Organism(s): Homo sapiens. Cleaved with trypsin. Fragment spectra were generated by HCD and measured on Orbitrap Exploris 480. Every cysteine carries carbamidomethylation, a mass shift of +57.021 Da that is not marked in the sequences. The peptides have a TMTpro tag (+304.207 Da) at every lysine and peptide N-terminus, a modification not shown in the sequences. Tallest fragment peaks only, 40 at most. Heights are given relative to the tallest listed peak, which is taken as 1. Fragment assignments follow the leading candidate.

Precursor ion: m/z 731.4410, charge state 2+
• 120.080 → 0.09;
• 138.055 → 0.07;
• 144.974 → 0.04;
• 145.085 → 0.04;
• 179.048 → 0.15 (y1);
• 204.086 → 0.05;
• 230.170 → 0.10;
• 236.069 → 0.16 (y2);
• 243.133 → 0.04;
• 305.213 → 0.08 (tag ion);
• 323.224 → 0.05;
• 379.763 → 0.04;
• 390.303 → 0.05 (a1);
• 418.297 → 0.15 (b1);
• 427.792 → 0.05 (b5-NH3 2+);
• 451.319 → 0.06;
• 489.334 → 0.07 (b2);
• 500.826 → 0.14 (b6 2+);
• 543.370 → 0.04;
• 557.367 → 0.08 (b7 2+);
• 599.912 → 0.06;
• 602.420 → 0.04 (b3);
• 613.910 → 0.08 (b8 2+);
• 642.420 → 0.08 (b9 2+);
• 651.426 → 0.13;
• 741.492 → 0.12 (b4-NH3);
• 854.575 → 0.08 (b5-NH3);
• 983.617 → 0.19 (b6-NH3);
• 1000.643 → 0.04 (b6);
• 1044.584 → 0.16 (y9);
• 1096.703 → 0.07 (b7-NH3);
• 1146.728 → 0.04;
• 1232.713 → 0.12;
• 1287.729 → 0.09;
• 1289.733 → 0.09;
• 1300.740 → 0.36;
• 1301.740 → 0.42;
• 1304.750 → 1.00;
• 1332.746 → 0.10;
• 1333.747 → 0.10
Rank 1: IALRLELLGC
Conf.: secure, 99%
Also possible: none close
Theoretical neutral mass: 1460.8710 Da
Precursor error: -2.4 ppm
Intensity explained: 36%
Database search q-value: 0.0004
Protein: Lactadherin (MFGE8, Q08431)
Residues: 378-387
Species: Homo sapiens
Measured neutral mass: 1460.867 Da